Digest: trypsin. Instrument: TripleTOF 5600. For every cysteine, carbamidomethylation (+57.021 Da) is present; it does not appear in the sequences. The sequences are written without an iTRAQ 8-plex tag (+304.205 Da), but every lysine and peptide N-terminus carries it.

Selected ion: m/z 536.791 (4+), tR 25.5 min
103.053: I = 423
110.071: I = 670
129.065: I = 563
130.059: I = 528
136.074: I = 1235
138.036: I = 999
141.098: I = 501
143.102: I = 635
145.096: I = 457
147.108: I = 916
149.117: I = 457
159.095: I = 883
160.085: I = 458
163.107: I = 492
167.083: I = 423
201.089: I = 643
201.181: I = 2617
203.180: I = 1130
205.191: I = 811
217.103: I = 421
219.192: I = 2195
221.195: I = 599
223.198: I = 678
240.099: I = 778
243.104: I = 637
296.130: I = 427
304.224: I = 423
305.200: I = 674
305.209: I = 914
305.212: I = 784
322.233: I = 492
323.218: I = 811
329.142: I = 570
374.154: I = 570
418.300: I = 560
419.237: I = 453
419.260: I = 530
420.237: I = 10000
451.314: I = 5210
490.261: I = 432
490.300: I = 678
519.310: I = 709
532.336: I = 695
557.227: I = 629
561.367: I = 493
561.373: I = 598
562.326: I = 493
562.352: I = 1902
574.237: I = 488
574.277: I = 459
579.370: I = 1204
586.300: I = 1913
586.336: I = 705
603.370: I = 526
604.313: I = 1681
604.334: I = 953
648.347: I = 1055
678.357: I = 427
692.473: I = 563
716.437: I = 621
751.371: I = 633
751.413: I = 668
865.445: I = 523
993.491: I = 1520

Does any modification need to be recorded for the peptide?
No modification to report.

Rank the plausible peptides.
DPSFNQMAEQLQK - 0.90

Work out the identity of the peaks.
305.212: intact tag | 420.237: b1 | 451.314: y1 | 561.367: y2-H2O | 562.352: y2-NH3 | 579.370: y2 | 604.334: b3 | 692.473: y3 | 865.445: b5 | 993.491: b6

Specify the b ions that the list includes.
b1, b3, b5 and b6.

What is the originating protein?
Ankyrin repeat domain-containing protein 2B (DS421_19g635340, A0A6B9V2M1), residues 110 to 122; the same sequence is also encoded elsewhere (other genes: 2).